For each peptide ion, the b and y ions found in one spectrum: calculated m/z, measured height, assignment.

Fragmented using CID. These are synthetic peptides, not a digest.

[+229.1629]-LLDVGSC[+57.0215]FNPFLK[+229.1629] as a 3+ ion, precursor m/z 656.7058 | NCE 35
245.184 5.0% (y2++), 343.254 4.0% (b1), 367.244 74.0% (y4++),
376.276 86.0% (y1), 424.266 26.0% (y5++), 456.338 12.0% (b2),
489.360 58.0% (y2), 497.800 9.0% (y6++), 571.365 13.0% (b3),
577.815 5.0% (y7++), 621.331 8.0% (y8++), 636.428 27.0% (y3),
670.434 18.0% (b4), 699.376 2.0% (y10++), 727.455 13.0% (b5),
733.481 100.0% (y4), 813.432 1.0% (y12++), 814.487 15.0% (b6),
847.524 16.0% (y5), 974.518 22.0% (b7), 994.592 3.0% (y6),
1121.586 11.0% (b8), 1154.623 1.0% (y7), 1235.629 33.0% (b9)

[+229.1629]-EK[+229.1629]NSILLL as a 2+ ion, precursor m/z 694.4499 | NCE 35
359.213 2.0% (b1), 459.276 25.0% (b4++), 515.818 38.0% (b5++),
558.386 6.0% (y5), 572.361 89.0% (b6++), 628.903 100.0% (b7++),
917.546 1.0% (b4), 1029.687 2.0% (y7), 1030.630 5.0% (b5),
1143.714 3.0% (b6)

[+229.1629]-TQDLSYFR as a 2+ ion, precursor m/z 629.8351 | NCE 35
322.187 2.0% (y2), 331.218 4.0% (b1), 459.276 5.0% (b2),
485.251 2.0% (y3), 572.283 4.0% (y4), 574.303 100.0% (b3),
685.367 97.0% (y5), 687.387 11.0% (b4), 774.419 15.0% (b5),
800.394 5.0% (y6), 928.452 7.0% (y7), 937.483 16.0% (b6),
1084.551 12.0% (b7)

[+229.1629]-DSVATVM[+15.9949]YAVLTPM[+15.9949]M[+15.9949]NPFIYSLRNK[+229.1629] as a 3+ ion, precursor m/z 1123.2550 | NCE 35
376.276 20.0% (y1), 531.298 20.0% (b3), 602.335 20.0% (b4),
703.382 20.0% (b5), 802.451 40.0% (b6), 936.489 100.0% (y13++),
949.486 20.0% (b7), 987.013 40.0% (y14++), 1009.599 40.0% (y6),
1043.555 60.0% (y15++), 1093.089 60.0% (y16++), 1183.587 20.0% (b9),
1210.139 20.0% (y18++), 1282.655 40.0% (b10), 1283.657 40.0% (y19++),
1366.804 20.0% (y9), 1395.739 40.0% (b11), 1496.787 60.0% (b12),
1871.971 20.0% (y13)

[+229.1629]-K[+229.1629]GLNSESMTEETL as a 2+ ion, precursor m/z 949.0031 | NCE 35
544.329 11.0% (b6++), 587.428 15.0% (b1), 587.845 5.0% (b7++),
644.450 7.0% (b2), 653.365 13.0% (b8++), 703.889 21.0% (b9++),
757.534 3.0% (b3), 768.411 52.0% (b10++), 810.355 2.0% (y7),
832.932 100.0% (b11++), 871.577 5.0% (b4), 883.456 57.0% (b12++),
1087.651 8.0% (b6), 1174.683 3.0% (b7), 1305.724 7.0% (b8),
1406.771 2.0% (b9), 1535.814 2.0% (b10)

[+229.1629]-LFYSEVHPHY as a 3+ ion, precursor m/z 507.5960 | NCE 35
182.081 22.0% (y1), 277.130 24.0% (y4++), 319.140 40.0% (y2),
343.254 9.0% (b1), 391.185 3.0% (y6++), 416.193 96.0% (y3),
490.323 72.0% (b2), 516.233 2.0% (y8++), 553.252 82.0% (y4),
589.767 2.0% (y9++), 601.824 4.0% (b8++), 652.320 42.0% (y5),
653.386 82.0% (b3), 670.353 100.0% (b9++), 740.418 23.0% (b4),
781.363 18.0% (y6), 868.395 25.0% (y7), 869.461 96.0% (b5),
968.529 45.0% (b6), 1105.588 7.0% (b7)

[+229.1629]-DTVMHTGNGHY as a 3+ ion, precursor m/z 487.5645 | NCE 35
182.081 28.6% (y1), 274.117 4.1% (y5++), 319.140 32.7% (y2),
324.640 6.1% (y6++), 345.197 20.4% (b1), 376.162 8.2% (y3),
393.170 69.4% (y7++), 407.210 100.0% (b5++), 446.245 20.4% (b2),
457.734 75.5% (b6++), 458.690 22.4% (y8++), 508.224 6.1% (y9++),
543.266 14.3% (b8++), 545.313 49.0% (b3), 547.226 42.9% (y5),
558.748 20.4% (y10++), 571.777 65.3% (b9++), 640.306 95.9% (b10++),
648.274 77.5% (y6), 676.354 91.8% (b4), 785.333 14.3% (y7),
813.413 4.1% (b5)

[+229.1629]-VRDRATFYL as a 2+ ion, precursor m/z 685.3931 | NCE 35
295.165 5.0% (y2), 329.239 7.0% (b1), 378.738 10.0% (b4++),
414.256 4.0% (b5++), 442.234 8.0% (y3), 443.227 16.0% (y7++),
464.780 6.0% (b6++), 485.340 17.0% (b2), 521.277 8.0% (y8++),
538.314 12.0% (b7++), 600.367 80.0% (b3), 614.318 2.0% (y5),
619.846 58.0% (b8++), 756.468 4.0% (b4), 770.420 100.0% (y6),
885.446 22.0% (y7), 1041.548 7.0% (y8)

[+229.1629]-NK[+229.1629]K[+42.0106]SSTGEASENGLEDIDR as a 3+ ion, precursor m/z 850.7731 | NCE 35
290.146 2.0% (y2), 324.153 3.0% (y5++), 344.213 3.0% (b1),
351.239 3.0% (b2++), 403.230 37.0% (y3), 436.292 9.0% (b3++),
466.228 3.0% (y8++), 479.808 7.0% (b4++), 518.257 18.0% (y4),
523.324 7.0% (b5++), 530.749 3.0% (y9++), 574.265 20.0% (y10++),
602.359 10.0% (b7++), 609.784 6.0% (y11++), 647.299 17.0% (y5),
666.880 100.0% (b8++), 674.305 5.0% (y12++), 701.471 11.0% (b2),
702.815 67.0% (y13++), 745.914 21.0% (b10++), 753.339 1.0% (y14++),
760.384 9.0% (y6), 796.855 21.0% (y15++), 810.436 41.0% (b11++),
817.405 32.0% (y7), 840.371 10.0% (y16++), 867.457 35.0% (b12++),
871.577 11.0% (b3), 895.968 12.0% (b13++), 925.424 2.0% (y17++),
931.448 28.0% (y8), 952.510 25.0% (b14++), 958.609 4.0% (b4),
1017.031 42.0% (b15++), 1045.641 6.0% (b5), 1060.491 5.0% (y9),
1074.545 92.0% (b16++), 1104.053 7.0% (y18++), 1131.087 3.0% (b17++),
1146.688 6.0% (b6), 1147.523 29.0% (y10), 1188.600 73.0% (b18++),
1218.560 29.0% (y11), 1332.752 4.0% (b8), 1347.602 3.0% (y12),
1403.789 3.0% (b9), 1404.624 10.0% (y13), 1490.822 1.0% (b10),
1505.671 9.0% (y14), 1592.703 3.0% (y15), 1679.735 5.0% (y16),
1849.841 1.0% (y17)

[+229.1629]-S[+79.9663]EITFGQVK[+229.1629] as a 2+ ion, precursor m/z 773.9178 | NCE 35
376.276 100.0% (y1), 397.169 39.0% (b1), 454.774 3.0% (y6++),
475.344 28.0% (y2), 526.211 13.0% (b2), 603.403 15.0% (y3),
639.295 45.0% (b3), 660.424 75.0% (y4), 740.343 5.0% (b4),
807.493 53.0% (y5), 887.411 9.0% (b5), 908.540 78.0% (y6),
944.433 8.0% (b6), 1021.624 34.0% (y7), 1072.491 16.0% (b7),
1150.667 75.0% (y8), 1171.560 52.0% (b8)

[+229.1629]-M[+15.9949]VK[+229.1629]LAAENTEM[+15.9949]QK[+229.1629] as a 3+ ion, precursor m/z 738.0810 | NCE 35
609.370 2.0% (b7++), 651.370 1.0% (y3), 716.915 100.0% (b9++),
781.437 2.0% (b10++), 995.503 2.0% (y6)

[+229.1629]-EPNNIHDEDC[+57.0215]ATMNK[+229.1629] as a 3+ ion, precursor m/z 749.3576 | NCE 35
359.213 12.0% (b1), 376.276 20.0% (y1), 467.751 13.0% (b6++),
477.241 2.0% (y6++), 490.319 40.0% (y2), 525.264 47.0% (b7++),
534.754 1.0% (y7++), 570.308 5.0% (b3), 589.786 38.0% (b8++),
599.276 3.0% (y8++), 621.359 45.0% (y3), 647.299 100.0% (b9++),
656.789 7.0% (y9++), 684.351 34.0% (b4), 722.407 72.0% (y4),
725.319 39.0% (y10++), 727.314 70.0% (b10++), 762.833 19.0% (b11++),
781.861 7.0% (y11++), 793.444 30.0% (y5), 797.435 64.0% (b5),
813.357 31.0% (b12++), 838.882 2.0% (y12++), 878.877 11.0% (b13++),
934.494 16.0% (b6), 935.898 25.0% (b14++), 944.430 19.0% (y14++),
953.475 35.0% (y6), 1049.521 4.0% (b7), 1068.502 17.0% (y7),
1178.564 2.0% (b8), 1197.544 12.0% (y8), 1293.591 2.0% (b9),
1312.571 17.0% (y9), 1449.630 4.0% (y10)